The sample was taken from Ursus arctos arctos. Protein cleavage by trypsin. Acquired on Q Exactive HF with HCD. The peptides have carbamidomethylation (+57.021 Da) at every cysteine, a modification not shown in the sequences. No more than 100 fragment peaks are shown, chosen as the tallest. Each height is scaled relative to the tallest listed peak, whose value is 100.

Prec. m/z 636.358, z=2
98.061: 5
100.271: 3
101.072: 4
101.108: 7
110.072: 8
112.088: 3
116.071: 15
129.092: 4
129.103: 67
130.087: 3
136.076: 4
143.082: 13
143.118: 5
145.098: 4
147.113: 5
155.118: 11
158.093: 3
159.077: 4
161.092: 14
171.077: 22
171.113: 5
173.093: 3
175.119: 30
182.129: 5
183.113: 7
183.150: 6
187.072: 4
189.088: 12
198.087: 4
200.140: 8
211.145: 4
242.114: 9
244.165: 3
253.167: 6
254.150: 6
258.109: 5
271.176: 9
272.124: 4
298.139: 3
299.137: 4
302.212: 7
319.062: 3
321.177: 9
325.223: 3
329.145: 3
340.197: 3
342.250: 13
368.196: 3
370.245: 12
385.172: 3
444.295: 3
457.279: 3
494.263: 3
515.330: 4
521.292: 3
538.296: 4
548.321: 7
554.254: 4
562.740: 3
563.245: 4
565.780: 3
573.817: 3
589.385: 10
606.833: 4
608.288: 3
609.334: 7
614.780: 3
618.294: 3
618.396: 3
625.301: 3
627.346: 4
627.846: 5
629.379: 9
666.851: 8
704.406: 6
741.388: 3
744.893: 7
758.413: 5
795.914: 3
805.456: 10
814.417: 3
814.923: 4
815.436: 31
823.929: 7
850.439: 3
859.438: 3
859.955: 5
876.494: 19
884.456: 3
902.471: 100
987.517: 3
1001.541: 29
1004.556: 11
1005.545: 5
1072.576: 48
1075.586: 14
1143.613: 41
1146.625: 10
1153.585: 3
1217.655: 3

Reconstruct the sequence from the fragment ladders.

Precursor m/z 636.358 at 2+ works out to 1270.701 Da neutral mass.

y ladder as read from the C-terminus, with water plus a proton (19.018) as the base:
y1 175.119: +156.101 = R
y ion 444.295: +269.176 = a gap (could be L/I + R, in either order)
y ion 515.330: +71.035 = A
y ion 629.379: +114.049 = N
y ion 758.413: +129.034 = E
y ion 815.436: +57.023 = G
y ion 902.471: +87.035 = S
y ion 1001.541: +99.070 = V
y ion 1072.576: +71.035 = A
y ion 1143.613: +71.037 = A
Delta mass, final y ion to intact peptide (MH+): 128.10 = K

The b series is read from the N-terminus and starts from a proton (1.007):
b2 200.140: +199.133 = a gap (could be A + K, in either order)
b3 271.176: +71.036 = A
b4 370.245: +99.069 = V
b5 457.279: +87.034 = S

Together the steps give KAAVSGENA{269.176}R, with each open stretch written as its mass.

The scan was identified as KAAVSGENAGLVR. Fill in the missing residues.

269.176 = GLV (calculated 269.174)
Whole peptide: calculated 1270.699 Da, measured 1270.701.

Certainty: firm
Peak identities: 175.119 = y1+, 444.295 = y4+, 515.330 = y5+, 629.379 = y6+, 758.413 = y7+, 815.436 = y8+, 902.471 = y9+, 1001.541 = y10+, 1072.576 = y11+, 1143.613 = y12+, 200.140 = b2+, 271.176 = b3+, 370.245 = b4+, 457.279 = b5+, 158.093 = y1-NH3+, 741.388 = y7-NH3+, 884.456 = y9-H2O+, 182.129 = b2-H2O+, 183.113 = b2-NH3+, 253.167 = b3-H2O+, 254.150 = b3-NH3+, 101.108 = a1+, 342.250 = a4+, 627.346 = precursor-H2O++, 627.846 = precursor-NH3++, 143.082 = AA internal, 143.118 = AV-CO internal, 159.077 = GE-CO internal, 171.113 = AV internal, 187.072 = GE internal, 112.088 = R-NH3 immonium